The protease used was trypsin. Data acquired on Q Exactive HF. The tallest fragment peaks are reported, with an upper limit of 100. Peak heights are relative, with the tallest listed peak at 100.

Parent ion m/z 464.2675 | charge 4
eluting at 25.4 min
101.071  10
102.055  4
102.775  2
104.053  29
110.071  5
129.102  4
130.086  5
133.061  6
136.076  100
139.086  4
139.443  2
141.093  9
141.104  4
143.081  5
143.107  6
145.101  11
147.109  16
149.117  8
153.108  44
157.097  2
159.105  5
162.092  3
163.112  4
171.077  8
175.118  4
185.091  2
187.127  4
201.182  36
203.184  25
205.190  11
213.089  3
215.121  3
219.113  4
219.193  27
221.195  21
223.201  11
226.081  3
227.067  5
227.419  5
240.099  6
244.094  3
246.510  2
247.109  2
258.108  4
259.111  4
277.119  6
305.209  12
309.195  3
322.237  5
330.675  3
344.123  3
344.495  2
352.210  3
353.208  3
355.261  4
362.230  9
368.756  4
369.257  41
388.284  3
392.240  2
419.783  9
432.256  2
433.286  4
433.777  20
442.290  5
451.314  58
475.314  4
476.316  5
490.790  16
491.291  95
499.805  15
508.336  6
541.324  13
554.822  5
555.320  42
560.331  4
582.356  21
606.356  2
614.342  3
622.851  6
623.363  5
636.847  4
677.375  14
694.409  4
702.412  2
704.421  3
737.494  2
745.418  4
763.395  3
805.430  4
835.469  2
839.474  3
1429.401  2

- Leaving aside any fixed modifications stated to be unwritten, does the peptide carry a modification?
  Yes. Modification list: an iTRAQ 8-plex tag on the N-terminus, an iTRAQ 8-plex tag on K1 and an iTRAQ 8-plex tag on K7.

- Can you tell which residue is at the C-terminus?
  That is lysine (K).

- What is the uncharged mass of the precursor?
  1853.041 Da, which is the difference m/z − 1.00728 multiplied by 4.

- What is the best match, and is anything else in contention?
  [iTRAQ8plex]-K[iTRAQ8plex]EDQYMK[iTRAQ8plex]
Probability: 0.99
Not ruled out: -

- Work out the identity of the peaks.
  101.07: imm. Q
102.06: imm. E
104.05: imm. M
136.08: imm. Y
305.21: tag ion
369.26: b1++
433.78: b2++
451.31: y1+
491.29: b3++
555.32: b4++
582.36: y2+
636.85: b5++
745.42: y3+

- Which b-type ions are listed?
  b1, b2, b3, b4 and b5.

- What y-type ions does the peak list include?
  y1, y2 and y3.

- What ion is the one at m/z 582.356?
  The peak at m/z 582.356 is assigned to y2+, which represents the last 2 residues (MK), charge 1+.

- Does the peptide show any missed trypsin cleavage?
  Total missed: 1 (after K1).